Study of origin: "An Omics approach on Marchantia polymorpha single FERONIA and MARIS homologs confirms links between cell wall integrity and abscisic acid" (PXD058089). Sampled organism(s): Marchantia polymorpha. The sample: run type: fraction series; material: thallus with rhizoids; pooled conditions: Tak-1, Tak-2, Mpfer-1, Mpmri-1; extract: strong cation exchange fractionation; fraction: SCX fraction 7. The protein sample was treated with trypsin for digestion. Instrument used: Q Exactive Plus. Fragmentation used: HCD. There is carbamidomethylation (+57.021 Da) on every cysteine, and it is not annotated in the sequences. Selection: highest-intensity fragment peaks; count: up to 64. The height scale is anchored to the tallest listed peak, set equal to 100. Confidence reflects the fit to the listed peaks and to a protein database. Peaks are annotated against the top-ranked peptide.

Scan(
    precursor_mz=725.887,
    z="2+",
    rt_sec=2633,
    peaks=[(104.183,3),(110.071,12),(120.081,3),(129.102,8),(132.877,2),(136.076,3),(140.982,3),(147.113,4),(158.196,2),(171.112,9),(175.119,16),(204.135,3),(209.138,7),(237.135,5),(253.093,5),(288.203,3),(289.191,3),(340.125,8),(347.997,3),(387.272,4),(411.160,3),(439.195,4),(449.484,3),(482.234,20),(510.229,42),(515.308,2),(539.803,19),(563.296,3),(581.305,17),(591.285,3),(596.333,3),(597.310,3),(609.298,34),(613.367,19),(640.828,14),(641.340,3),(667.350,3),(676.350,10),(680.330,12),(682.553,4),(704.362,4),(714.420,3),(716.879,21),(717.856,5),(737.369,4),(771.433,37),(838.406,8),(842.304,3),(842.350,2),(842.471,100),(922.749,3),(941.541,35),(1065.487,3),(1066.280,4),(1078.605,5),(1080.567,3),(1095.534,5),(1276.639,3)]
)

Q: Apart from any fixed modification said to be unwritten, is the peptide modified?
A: No, there is none to report.

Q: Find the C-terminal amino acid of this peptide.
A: The residue is arginine (R).

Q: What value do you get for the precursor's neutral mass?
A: That works out to 1449.759 Da: (m/z − 1.00728) × 2.

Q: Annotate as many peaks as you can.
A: 175.119 (y1 +R); 288.203 (y2 +L); 387.272 (y3 +V); 613.367 (y5 +PE); 714.420 (y6 +T); 771.433 (y7 +G); 842.471 (y8 +A); 941.541 (y9 +V); 1078.605 (y10 +H); 539.803 (y10^2); 597.310 (y11^2 +D); 640.828 (y12^2 +S); 676.350 (y13^2 +A); 171.112 (b2 +VA); 510.229 (b5 +SDH); 609.298 (b6 +V); 680.330 (b7 +A); 838.406 (b9 +GT); 1276.639 (b13); 596.333 (y5-NH3); 667.350 (y13-H2O^2); 591.285 (b6-H2O); 482.234 (a5); 581.305 (a6); 716.879 (p-H2O^2); 209.138 (int HV-CO); 237.135 (int HV); 253.093 (int DH); 340.125 (int SDH); 411.160 (int ASDH); 439.195 (int SDHV); 110.071 (imm(H))

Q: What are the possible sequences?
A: {"VASDHVAGTPEVLR": "99%"}